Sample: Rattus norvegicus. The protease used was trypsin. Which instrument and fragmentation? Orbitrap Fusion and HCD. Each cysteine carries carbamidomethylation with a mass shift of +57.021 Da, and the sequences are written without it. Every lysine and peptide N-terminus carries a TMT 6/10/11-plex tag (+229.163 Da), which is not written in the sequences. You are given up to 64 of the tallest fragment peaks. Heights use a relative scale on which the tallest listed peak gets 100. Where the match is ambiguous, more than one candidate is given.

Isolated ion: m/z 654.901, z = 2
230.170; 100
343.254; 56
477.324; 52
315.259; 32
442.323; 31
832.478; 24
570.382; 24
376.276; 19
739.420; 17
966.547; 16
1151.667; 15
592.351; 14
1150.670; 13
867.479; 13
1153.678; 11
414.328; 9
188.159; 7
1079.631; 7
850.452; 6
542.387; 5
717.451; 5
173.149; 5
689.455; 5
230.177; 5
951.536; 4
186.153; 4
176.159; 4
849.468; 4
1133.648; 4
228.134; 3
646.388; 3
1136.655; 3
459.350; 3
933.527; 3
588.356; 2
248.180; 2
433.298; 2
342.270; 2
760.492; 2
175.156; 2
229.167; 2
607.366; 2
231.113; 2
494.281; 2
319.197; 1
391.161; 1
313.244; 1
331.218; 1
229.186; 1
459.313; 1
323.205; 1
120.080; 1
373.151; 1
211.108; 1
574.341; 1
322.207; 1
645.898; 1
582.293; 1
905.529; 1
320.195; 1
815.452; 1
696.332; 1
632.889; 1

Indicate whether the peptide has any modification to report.
Modifications to report: none.

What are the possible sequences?
  LVQFDTK (firm)

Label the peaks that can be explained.
230.170 [cleaved tag], 343.254 [b1+], 477.324 [y2+], 315.259 [a1+], 442.323 [b2+], 832.478 [b5+], 570.382 [b3+], 376.276 [y1+], 739.420 [y4+], 966.547 [y6+], 592.351 [y3+], 867.479 [y5+], 414.328 [a2+], 850.452 [y5-NH3+], 542.387 [a3+], 717.451 [b4+], 689.455 [a4+], 849.468 [y5-H2O+], 228.134 [internal-VQ], 646.388 [prec-NH3++], 933.527 [b6+], 391.161 [internal-QFD], 459.313 [y2-H2O+], 120.080 [immonium F], 574.341 [y3-H2O+], 645.898 [prec-H2O++], 905.529 [a6+], 815.452 [b5-NH3+]